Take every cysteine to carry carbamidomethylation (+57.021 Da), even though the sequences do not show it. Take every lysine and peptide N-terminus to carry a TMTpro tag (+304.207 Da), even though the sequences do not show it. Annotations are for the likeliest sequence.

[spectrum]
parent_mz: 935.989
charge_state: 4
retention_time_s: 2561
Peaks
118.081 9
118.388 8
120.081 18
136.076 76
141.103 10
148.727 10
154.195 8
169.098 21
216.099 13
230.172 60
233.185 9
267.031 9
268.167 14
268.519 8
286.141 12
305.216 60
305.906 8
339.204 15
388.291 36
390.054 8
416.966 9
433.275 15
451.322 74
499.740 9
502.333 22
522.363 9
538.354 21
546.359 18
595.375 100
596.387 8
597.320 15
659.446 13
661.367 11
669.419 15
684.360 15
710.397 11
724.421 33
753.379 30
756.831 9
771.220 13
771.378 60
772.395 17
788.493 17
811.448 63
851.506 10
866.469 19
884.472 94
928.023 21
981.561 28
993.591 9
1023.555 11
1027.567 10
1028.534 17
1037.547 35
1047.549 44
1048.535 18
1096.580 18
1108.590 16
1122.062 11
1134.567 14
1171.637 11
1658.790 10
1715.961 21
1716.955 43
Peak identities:
451.322: y_1+
538.354: y_2+
595.375: y_3+
724.421: y_4+
811.448: y_5+
981.561: y_7+
597.320: b_2+
684.360: b_3+
771.378: b_4+
884.472: b_5+
1047.549: b_6+
1134.567: b_7+
1037.547: b_12++
753.379: b_4-H2O+
866.469: b_5-H2O+
1028.534: b_12-H2O++
141.103: int. PA-CO
169.098: int. PA
216.099: int. SQ
268.167: int. PAV
339.204: int. PAVA
120.081: immonium F
136.076: immonium Y
305.216: tag ion
Candidate: YESSLYSQEYSKPAVASFNGLSEGSK - 90%
PTMs: only the fixed ones
Theoretical neutral mass: 3739.9403 Da
Explained intensity: 60%
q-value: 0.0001
Neutral mass: 3739.927 Da

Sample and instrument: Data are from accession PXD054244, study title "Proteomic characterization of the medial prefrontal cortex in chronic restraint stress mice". Sample organism: Mus musculus. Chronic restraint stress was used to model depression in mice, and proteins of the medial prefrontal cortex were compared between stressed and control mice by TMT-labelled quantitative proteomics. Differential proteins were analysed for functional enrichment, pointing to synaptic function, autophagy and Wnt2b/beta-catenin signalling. The sample: material: medial prefrontal cortex. Protein cleavage by trypsin. Instrument = Orbitrap Fusion Lumos.